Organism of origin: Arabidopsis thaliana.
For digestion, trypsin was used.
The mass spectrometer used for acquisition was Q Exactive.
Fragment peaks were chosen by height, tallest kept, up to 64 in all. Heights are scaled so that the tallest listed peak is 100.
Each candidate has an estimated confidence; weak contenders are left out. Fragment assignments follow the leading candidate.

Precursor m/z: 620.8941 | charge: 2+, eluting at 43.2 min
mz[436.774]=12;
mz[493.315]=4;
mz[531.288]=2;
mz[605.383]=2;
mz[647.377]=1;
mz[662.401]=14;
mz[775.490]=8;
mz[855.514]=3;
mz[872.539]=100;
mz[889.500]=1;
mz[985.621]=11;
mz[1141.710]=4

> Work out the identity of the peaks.
872.539 y8 | 662.401 y6 | 436.774 y8 2+ | 985.621 y9 | 775.490 y7 | 493.315 y9 2+ | 1141.710 y11 | 855.514 y8-NH3 | 605.383 y5

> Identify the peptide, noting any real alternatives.
VGVLPIGLGFLR (99%)

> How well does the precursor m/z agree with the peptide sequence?
With a calculated m/z of 620.8924, the error comes to +2.7 ppm.